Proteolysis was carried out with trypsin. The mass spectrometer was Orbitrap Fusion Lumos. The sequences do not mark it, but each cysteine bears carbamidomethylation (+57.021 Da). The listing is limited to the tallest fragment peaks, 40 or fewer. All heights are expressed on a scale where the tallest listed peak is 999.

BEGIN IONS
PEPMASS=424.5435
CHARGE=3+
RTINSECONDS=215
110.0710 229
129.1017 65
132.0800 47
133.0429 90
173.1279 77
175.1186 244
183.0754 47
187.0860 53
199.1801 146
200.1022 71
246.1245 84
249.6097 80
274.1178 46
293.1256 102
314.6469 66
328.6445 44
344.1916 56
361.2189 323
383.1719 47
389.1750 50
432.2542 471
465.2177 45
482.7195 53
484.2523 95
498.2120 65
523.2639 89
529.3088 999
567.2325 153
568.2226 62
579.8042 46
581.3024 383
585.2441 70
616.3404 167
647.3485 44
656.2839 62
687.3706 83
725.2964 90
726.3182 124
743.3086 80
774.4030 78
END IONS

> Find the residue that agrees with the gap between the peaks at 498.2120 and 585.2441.
The residue mass of serine (S) is 87.0320, which matches the gap of 87.0321.

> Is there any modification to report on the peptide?
No, none.

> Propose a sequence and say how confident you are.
{"CSLHSASPASVR": "high"}

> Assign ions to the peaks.
Imm-H = 110.0710; a1 = 133.0429; y1 = 175.1186; b4²⁺ = 249.6097; b5²⁺ = 293.1256; b6²⁺ = 328.6445; y7²⁺ = 344.1916; y3 = 361.2189; y4 = 432.2542; b4 = 498.2120; y5 = 529.3088; b5-H2O = 567.2325; b5 = 585.2441; y6 = 616.3404; b6 = 656.2839; y7 = 687.3706; b7-H2O = 725.2964; b7 = 743.3086; y8 = 774.4030

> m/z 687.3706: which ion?
What appears at m/z 687.3706 is y7, namely the last 7 residues (ASPASVR), charge 1+.

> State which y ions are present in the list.
y1, y3, y4, y5, y6, y7 and y8.

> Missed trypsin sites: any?
Count: 0.

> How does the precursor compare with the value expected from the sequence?
Calculated m/z 424.5435 implies an error of -0.1 ppm.